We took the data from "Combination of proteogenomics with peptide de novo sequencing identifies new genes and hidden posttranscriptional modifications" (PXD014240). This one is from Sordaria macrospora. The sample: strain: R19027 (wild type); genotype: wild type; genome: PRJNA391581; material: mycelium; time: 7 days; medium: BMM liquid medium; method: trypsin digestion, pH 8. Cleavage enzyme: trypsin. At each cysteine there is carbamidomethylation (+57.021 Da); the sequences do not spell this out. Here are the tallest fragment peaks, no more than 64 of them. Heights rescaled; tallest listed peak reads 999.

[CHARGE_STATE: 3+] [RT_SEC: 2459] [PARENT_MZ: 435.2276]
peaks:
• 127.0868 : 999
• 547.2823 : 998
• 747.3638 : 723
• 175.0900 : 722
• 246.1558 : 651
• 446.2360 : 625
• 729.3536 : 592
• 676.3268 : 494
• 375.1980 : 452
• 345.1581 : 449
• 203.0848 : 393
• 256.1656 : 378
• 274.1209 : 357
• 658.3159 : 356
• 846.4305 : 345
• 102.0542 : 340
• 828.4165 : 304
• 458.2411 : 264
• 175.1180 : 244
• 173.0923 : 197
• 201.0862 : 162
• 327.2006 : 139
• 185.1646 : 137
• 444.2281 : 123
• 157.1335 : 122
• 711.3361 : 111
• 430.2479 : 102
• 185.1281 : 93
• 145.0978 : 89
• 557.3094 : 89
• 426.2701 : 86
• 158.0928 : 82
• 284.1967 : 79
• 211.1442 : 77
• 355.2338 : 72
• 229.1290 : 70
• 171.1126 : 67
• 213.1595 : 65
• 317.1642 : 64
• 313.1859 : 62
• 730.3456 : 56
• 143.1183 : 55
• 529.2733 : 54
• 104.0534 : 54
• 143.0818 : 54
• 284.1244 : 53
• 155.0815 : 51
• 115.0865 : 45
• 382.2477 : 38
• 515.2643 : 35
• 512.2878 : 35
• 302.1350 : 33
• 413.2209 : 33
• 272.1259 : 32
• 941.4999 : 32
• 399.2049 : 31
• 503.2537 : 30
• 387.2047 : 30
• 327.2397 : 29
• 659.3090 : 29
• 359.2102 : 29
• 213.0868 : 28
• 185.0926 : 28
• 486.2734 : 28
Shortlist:
  AMAAIVAETAEAR, 0.99
Modified residues: none
Calculated monoisotopic mass: 1302.6602 Da
Error: +0.6 ppm
Explained intensity: 84%
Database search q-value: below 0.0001
Protein: Glutamate synthase [NADH] (SMACR_02431, A0A8S8ZNE8)
Organism: Sordaria macrospora
Residues whose order the peaks leave open: A1-M2
Fragment annotation: 102.05: imm E; 104.05: imm M; 115.09: internal AA-CO; 143.08: internal AA; 143.12: internal VA-CO; 145.10: internal TA-CO; 155.08: internal TA-H2O; 157.13: internal AI-CO; 158.09: y1-NH3; 171.11: internal VA; 173.09: internal TA; 175.09: a2; 175.12: y1; 185.13: internal AI; 185.16: internal IV-CO; 201.09: internal AE; 203.08: b2; 213.16: internal IV; 229.13: y2-NH3; 246.16: y2; 256.17: internal AAI; 272.13: internal AEA; 274.12: b3; 284.12: internal AET-H2O; 284.20: internal AIV; 302.14: internal AET; 317.16: a4; 345.16: b4; 355.23: internal AAIV; 375.20: y3; 387.20: internal MAAI; 430.25: a5; 446.24: y4; 458.24: b5; 529.27: y5-H2O; 547.28: y5; 557.31: b6; 658.32: y6-H2O; 676.33: y6; 729.35: y7-H2O; 730.35: y7-NH3; 747.36: y7; 828.42: y8-H2O; 846.43: y8; 941.50: y9-H2O